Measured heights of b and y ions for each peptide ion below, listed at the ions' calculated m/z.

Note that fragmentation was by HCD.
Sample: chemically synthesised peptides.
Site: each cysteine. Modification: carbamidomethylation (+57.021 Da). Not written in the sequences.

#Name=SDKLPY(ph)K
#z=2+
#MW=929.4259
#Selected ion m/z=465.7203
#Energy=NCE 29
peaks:
147.113 -- 6 [y1]
203.066 -- 4 [b2]
331.161 -- 8 [b3]
364.691 -- 25 [y5++]
390.142 -- 8 [y2]
422.204 -- 9 [y6++]
444.245 -- 22 [b4]
487.195 -- 100 [y3]
600.279 -- 41 [y4]
728.374 -- 9 [y5]
784.328 -- 2 [b6]

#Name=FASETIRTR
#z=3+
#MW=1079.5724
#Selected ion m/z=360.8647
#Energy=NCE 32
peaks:
175.119 -- 20 [y1]
219.113 -- 5 [b2]
273.180 -- 3 [y4++]
276.167 -- 9 [y2]
323.703 -- 21 [y5++]
388.225 -- 9 [y6++]
431.741 -- 86 [y7++]
467.259 -- 100 [y8++]
545.352 -- 2 [y4]
646.399 -- 4 [y5]
775.442 -- 2 [y6]
862.474 -- 1 [y7]

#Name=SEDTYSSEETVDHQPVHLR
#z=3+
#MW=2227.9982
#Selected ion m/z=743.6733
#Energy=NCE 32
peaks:
175.119 -- 12 [y1]
217.082 -- 78 [b2]
288.203 -- 7 [y2]
332.109 -- 30 [b3]
425.262 -- 10 [y3]
433.157 -- 26 [b4]
443.754 -- 8 [y7++]
596.220 -- 3 [b5]
601.325 -- 7 [y10++]
621.383 -- 53 [y5]
665.847 -- 12 [y11++]
730.368 -- 9 [y12++]
749.442 -- 17 [y6]
773.884 -- 30 [y13++]
817.400 -- 100 [y14++]
886.501 -- 27 [y7]
898.932 -- 58 [y15++]
949.456 -- 29 [y16++]
1001.528 -- 18 [y8]
1006.969 -- 54 [y17++]
1100.596 -- 3 [y9]
1201.644 -- 5 [y10]
1330.686 -- 2 [y11]

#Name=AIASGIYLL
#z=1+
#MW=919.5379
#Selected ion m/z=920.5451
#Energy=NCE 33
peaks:
185.128 -- 18 [b2]
245.186 -- 13 [y2]
256.166 -- 14 [b3]
343.198 -- 7 [b4]
400.219 -- 100 [b5]
408.249 -- 14 [y3]
513.303 -- 50 [b6]
676.366 -- 33 [b7]
789.451 -- 8 [b8]